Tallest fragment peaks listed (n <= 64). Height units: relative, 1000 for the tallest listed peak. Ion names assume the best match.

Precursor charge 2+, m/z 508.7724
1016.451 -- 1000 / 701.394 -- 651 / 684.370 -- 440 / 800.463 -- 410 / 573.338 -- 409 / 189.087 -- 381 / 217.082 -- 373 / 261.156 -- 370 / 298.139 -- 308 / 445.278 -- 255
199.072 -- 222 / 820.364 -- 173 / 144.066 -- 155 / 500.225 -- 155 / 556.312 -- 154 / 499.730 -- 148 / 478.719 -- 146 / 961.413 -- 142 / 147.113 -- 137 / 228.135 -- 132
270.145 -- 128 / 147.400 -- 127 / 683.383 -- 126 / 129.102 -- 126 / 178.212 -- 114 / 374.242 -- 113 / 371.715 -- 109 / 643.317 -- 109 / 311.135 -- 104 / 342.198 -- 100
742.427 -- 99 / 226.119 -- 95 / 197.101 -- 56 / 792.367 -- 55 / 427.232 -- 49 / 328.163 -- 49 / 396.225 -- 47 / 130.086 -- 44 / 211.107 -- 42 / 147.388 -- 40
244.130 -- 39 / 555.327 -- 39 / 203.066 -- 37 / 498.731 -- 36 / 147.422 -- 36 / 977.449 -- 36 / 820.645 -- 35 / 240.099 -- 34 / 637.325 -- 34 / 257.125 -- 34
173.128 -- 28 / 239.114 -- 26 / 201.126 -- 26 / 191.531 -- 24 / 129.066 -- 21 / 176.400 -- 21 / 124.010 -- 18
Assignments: y(1) +K at 147.113; y(2) +N at 261.156; y(3) +I at 374.242; y(4) +A at 445.278; y(5) +Q at 573.338; y(6) +Q at 701.394; y(7) +V at 800.463; b(2) +DT at 217.082; y(1)-H2O at 129.102; y(1)-NH3 at 130.086; y(2)-NH3 at 244.130; y(5)-NH3 at 556.312; y(6)-NH3 at 684.370; b(2)-H2O at 199.072; b(3)-H2O at 298.139; a(2) at 189.087; int VQ at 228.135; int QQ at 257.125; int QQA at 328.163; int VQQA at 427.232
Sequence: DTVQQAINK, 0.99
Molecular formula: C42H73N13O16
Precursor error: +0.4 ppm
Neutral mass: 1015.530 Da
Residues whose order the peaks leave open: D1-T2

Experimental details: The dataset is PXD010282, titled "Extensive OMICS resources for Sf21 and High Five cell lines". Species listed for the study: Spodoptera frugiperda and Trichoplusia ni. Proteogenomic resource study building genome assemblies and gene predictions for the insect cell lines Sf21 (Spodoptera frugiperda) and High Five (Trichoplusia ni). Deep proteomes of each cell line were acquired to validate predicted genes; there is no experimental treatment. Sample conditions: strain: High Five; material: cells; extract: tryptic peptides, high pH reversed-phase prefractionated; method: MaxQuant Andromeda peak list, HCD FTMS. The proteins had been digested by trypsin. The software merged each recognised isotope cluster into one peak at charge 1.